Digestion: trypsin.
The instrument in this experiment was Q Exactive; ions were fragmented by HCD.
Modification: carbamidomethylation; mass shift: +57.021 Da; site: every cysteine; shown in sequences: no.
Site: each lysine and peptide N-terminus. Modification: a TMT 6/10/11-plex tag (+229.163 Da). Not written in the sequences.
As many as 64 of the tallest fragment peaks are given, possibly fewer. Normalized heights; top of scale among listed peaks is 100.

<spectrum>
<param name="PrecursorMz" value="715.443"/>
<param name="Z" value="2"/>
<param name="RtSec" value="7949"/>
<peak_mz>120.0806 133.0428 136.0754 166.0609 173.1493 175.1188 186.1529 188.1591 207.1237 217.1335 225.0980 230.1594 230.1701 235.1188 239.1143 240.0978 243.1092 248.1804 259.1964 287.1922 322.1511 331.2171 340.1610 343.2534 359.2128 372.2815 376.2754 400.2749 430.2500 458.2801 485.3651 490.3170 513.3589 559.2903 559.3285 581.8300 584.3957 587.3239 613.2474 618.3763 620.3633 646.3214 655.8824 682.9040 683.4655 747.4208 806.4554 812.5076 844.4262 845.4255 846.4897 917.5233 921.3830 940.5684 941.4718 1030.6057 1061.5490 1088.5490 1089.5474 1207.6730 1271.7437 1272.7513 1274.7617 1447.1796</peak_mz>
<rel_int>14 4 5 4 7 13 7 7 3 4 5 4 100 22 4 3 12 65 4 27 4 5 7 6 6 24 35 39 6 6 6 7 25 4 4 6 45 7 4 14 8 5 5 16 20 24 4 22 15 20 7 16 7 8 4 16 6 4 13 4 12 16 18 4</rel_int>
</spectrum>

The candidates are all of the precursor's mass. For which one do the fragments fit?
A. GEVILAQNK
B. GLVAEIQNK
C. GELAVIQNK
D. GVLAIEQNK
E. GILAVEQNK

Answer: E, GILAVEQNK. Totals of matched b and y ions: 6 for A, 8 for B, 6 for C, 8 for D and 14 for E.

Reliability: 0.99
Fragment annotation: 230.1701 is whole tag, 259.1964 is a1, 287.1922 is b1, 372.2815 is a2, 376.2754 is y1, 400.2749 is b2, 485.3651 is a3, 490.3170 is y2, 513.3589 is b3, 584.3957 is b4, 618.3763 is y3, 683.4655 is b5, 747.4208 is y4, 812.5076 is b6, 846.4897 is y5, 917.5233 is y6, 940.5684 is b7, 1030.6057 is y7